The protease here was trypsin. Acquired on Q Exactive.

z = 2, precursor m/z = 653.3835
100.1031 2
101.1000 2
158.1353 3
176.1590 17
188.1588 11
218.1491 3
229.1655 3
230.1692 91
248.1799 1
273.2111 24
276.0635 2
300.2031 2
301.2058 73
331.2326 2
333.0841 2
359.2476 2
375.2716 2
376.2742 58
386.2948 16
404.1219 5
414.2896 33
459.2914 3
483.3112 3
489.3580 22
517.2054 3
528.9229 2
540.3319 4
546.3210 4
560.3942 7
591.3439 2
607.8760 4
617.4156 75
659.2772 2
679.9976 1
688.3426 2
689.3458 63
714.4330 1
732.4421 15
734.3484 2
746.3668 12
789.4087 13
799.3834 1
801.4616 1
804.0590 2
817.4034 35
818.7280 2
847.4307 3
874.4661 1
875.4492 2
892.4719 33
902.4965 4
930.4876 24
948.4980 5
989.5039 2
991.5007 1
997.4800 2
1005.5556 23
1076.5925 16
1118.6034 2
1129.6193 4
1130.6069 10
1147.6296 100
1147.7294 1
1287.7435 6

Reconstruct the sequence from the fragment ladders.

The precursor at m/z 653.3835 with charge 2+ has a neutral mass of 1304.752 Da.

y ions in order from the C-terminus, measured from water plus a proton (19.018):
y1 376.2742: +357.2564 = K(+229.16)
y2 489.3580: +113.0838 = L/I
y3 560.3942: +71.0362 = A
y4 617.4156: +57.0214 = G
y5 732.4421: +115.0265 = D
y6 892.4719: +160.0298 = C(+57.02)
y7 1005.5556: +113.0837 = L/I
Subtract the last y ion from the whole peptide (MH+): 300.20 = A with the terminal +229.16

From the N-terminus, the b series, with one proton (1.007) as its origin:
b1 301.2058: +300.1985 = A with the terminal +229.16
b2 414.2896: +113.0838 = L/I
b4 689.3458: +275.0562 = possibly C(+57.02) + D
b5 746.3668: +57.0210 = G
b6 817.4034: +71.0366 = A
b7 930.4876: +113.0842 = L/I
From the end of the b ladder to the whole peptide (MH+, less water): 357.26 = K(+229.16)

The match is (+229.16)-AIC(+57.02)DGAIK(+229.16) (calculated mass 1304.753 Da). The masses do not tell L from I, so that choice is not read from the ladders.

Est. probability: 0.99
Fragment ions:
cleaved tag 230.1692
a1 273.2111
C(+57.02)D internal 276.0635
b1 301.2058
C(+57.02)DG internal 333.0841
y1-NH3 359.2476
y1 376.2742
a2 386.2948
C(+57.02)DGA internal 404.1219
b2 414.2896
y2 489.3580
a3 546.3210
y3 560.3942
y4 617.4156
b4 689.3458
y5-H2O 714.4330
y5 732.4421
b5 746.3668
a6 789.4087
b6 817.4034
y6-H2O 874.4661
y6-NH3 875.4492
y6 892.4719
a7 902.4965
b7 930.4876
y7 1005.5556